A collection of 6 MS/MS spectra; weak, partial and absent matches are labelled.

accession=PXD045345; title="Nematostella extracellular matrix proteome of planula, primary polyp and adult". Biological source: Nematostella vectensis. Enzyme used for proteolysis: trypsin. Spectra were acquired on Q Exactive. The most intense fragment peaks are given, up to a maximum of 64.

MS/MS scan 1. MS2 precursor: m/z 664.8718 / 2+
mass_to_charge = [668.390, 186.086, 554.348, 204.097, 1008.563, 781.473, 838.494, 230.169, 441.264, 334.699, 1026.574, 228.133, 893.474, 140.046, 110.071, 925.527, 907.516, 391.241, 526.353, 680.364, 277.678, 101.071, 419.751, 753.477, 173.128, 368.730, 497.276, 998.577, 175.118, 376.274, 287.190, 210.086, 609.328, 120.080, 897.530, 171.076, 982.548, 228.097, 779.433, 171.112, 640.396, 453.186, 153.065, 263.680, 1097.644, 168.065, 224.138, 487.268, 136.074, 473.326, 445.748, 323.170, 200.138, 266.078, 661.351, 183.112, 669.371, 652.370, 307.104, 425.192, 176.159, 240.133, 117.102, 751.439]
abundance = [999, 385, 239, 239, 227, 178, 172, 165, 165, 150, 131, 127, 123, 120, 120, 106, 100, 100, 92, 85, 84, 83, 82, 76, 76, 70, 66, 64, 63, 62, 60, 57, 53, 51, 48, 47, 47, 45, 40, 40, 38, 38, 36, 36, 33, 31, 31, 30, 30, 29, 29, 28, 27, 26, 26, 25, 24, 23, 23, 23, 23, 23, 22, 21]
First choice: [+229.1629]-GPGINIGSTVQG, probability 0.99
Calculated monoisotopic mass: 1327.7299 Da
Precursor error: -0.6 ppm
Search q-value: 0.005
What each peak is:
204.097 → y2
661.351 → y7
287.190 → b1
441.264 → b3
554.348 → b4
668.390 → b5
781.473 → b6
838.494 → b7
925.527 → b8
1026.574 → b9
186.086 → y2-H2O
907.516 → b8-H2O
1008.563 → b9-H2O
526.353 → a4
640.396 → a5
753.477 → a6
897.530 → a8
998.577 → a9
171.112 → int. GI
200.138 → int. IN-CO
228.133 → int. IN
101.071 → immonium Q
230.169 → tag ion

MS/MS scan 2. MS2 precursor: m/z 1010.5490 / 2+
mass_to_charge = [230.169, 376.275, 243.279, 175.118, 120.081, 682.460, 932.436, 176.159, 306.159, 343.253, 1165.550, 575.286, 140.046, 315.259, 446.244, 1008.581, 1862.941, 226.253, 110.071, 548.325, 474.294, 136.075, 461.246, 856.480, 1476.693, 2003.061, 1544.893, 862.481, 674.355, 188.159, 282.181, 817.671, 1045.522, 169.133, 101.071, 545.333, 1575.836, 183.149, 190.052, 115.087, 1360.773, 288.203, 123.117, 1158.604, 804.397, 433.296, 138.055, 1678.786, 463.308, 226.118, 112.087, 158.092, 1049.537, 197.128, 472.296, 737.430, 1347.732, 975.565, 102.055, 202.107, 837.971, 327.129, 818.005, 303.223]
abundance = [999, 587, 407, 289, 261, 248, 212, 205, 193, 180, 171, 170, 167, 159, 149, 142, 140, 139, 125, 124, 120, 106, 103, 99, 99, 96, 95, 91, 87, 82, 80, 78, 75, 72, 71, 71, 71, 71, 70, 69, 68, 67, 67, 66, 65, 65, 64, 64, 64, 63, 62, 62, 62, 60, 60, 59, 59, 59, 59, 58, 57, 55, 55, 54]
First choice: [+229.1629]-TDEVEELLSNIGDK[+229.1629], probability 0.90
Calculated monoisotopic mass: 2019.0778 Da
Precursor error: +2.8 ppm
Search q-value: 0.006
What each peak is:
376.275 → y1
548.325 → y3
862.481 → y6
975.565 → y7
446.244 → b2
575.286 → b3
674.355 → b4
932.436 → b6
1045.522 → b7
1158.604 → b8
303.223 → a1
102.055 → immonium E
230.169 → tag ion

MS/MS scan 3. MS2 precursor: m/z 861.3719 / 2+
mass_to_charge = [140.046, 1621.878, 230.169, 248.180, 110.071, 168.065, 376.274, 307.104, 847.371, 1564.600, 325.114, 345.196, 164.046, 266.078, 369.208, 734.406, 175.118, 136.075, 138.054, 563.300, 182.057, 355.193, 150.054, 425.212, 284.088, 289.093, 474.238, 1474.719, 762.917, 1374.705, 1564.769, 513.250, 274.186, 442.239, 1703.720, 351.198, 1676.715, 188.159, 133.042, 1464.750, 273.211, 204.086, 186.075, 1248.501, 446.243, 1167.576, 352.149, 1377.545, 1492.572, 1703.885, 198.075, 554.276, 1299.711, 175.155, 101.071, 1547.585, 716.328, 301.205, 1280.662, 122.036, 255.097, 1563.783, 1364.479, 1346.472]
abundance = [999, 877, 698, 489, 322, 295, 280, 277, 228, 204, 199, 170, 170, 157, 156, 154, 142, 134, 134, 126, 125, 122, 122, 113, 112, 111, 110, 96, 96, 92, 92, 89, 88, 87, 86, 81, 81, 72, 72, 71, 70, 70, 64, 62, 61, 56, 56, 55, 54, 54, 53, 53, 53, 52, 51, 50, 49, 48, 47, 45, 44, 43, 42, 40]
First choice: unknown

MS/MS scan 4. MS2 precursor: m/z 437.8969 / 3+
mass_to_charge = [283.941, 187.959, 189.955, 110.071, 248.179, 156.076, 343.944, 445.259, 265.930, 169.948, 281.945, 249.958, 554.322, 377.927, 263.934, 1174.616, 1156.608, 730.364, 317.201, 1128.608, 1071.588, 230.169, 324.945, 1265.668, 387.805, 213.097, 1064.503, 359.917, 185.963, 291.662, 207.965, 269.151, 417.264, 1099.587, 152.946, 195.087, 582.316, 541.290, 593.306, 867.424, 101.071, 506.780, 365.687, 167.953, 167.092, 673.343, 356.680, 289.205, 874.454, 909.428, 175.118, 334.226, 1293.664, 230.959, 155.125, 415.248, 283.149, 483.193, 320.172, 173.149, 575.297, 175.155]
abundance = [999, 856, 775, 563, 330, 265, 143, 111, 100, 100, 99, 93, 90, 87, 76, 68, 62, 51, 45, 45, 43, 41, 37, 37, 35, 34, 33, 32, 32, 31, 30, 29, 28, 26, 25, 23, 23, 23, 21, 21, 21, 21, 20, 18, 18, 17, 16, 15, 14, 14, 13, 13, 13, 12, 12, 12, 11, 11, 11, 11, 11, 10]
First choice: unknown

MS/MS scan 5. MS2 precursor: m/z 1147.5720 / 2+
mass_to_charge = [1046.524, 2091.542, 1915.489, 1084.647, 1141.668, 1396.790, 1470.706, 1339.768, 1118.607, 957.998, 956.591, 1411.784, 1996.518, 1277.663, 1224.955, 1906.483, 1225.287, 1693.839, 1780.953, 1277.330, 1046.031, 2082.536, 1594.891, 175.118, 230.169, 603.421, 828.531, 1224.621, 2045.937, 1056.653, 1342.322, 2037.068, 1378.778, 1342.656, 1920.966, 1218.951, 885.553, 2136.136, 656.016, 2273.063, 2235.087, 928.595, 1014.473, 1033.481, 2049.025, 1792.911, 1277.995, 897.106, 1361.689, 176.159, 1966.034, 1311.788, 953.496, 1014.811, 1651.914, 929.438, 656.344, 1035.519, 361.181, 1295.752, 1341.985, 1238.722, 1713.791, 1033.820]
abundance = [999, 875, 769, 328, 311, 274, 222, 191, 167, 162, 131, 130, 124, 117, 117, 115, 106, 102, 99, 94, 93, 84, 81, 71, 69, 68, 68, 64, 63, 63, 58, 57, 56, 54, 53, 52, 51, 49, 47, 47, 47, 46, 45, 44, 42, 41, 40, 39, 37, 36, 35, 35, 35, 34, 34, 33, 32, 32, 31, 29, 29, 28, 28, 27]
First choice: none found

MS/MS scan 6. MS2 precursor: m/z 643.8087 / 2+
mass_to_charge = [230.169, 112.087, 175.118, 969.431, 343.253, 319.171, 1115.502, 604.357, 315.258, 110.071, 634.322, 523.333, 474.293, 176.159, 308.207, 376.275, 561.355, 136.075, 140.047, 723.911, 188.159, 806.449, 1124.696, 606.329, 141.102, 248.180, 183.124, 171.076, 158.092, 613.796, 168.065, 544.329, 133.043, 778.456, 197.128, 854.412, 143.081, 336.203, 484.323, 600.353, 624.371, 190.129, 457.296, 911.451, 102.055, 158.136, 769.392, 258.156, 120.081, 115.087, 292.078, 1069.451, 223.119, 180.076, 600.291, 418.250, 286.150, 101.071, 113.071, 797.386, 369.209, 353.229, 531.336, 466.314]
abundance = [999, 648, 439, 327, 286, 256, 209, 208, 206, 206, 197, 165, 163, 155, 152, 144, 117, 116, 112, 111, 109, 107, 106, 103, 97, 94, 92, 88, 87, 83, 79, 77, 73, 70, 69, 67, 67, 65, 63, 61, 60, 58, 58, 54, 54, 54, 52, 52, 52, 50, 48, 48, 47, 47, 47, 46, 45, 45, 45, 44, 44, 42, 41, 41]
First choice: no reliable match